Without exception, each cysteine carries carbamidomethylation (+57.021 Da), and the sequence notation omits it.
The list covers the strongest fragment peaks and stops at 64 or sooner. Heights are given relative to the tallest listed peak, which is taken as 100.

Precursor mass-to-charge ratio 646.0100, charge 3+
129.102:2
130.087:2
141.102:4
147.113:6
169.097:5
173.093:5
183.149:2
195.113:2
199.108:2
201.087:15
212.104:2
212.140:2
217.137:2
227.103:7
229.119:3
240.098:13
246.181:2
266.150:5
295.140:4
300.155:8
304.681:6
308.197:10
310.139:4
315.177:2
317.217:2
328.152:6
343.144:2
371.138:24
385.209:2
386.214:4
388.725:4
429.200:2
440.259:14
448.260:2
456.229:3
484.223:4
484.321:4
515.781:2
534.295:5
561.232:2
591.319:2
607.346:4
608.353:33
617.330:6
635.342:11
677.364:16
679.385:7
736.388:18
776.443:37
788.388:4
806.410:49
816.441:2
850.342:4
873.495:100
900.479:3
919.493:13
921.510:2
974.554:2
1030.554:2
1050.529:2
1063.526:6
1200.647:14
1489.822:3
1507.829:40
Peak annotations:
440.259	y4
608.353	y6 +PA
304.681	y6++
679.385	y7 +A
776.443	y8 +P
388.725	y8++
873.495	y9 +P
974.554	y10 +T
1200.647	y12 +PE
1507.829	y15 +PPL
201.087	b2 +AE
300.155	b3 +V
429.200	b4 +E
736.388	b7 +PPL
1063.526	b10 +PET
591.319	y6-NH3
1489.822	y15-H2O
173.093	a2
141.102	PA-CO internal
169.097	PA internal
195.113	PP internal
199.108	TP internal
227.103	EP internal
229.119	EV internal
266.150	PPA internal
308.197	PPL internal
310.139	PET-H2O internal
328.152	PET internal
534.295	PPLPE internal
635.342	PPLPET internal
Possible peptides: {"AEVEPPLPETPPAPAPAPR": "high"}
Modified residues: none | Chemical formula: C88H138N22O27 | Mass error: -1.0 ppm | Intensity explained: 66% | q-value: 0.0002 | Protein: protein kinase C (LOC113499200, A0A7E5W423) | Residues: 323-341 | Residues whose order the peaks leave open: A1-E2, P5-L7, P8-E9, P14-A15, P16-R19

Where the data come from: The study's record names Spodoptera frugiperda and Trichoplusia ni. Conditions of this sample: strain: High Five; material: cells; extract: tryptic peptides, high pH reversed-phase prefractionated; method: MaxQuant Andromeda peak list, HCD FTMS. For digestion, trypsin was used. The software merged each recognised isotope cluster into one peak at charge 1.